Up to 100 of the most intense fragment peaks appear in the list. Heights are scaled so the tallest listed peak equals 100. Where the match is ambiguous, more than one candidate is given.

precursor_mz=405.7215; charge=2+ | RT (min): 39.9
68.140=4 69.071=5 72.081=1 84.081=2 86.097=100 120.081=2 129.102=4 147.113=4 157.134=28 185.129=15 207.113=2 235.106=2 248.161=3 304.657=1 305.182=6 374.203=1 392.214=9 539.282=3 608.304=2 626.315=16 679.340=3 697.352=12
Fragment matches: 147.113 y1 +K | 248.161 y2 +T | 305.182 y3 +G | 392.214 y4 +S | 539.282 y5 +F | 626.315 y6 +S | 697.352 y7 +A | 185.129 b2 +IA | 129.102 y1-H2O | 374.203 y4-H2O | 608.304 y6-H2O | 304.657 y6-H2O++ | 679.340 y7-H2O | 157.134 a2 | 207.113 int. SF-CO | 235.106 int. SF | 84.081 immonium K-NH3 | 86.097 immonium L/I | 120.081 immonium F
Peptide matches:
  IASFSGTK (prob. 0.99)
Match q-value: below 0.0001; Species: Staphylococcus aureus; Precursor neutral mass: 809.428 Da; Stretches of unproven order: none

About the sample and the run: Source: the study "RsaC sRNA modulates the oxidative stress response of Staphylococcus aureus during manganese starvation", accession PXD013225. Sample: Staphylococcus aureus. The sample: material: cytoplasmic proteins; method: label-free nanoLC-MS/MS. Digestion was done with trypsin.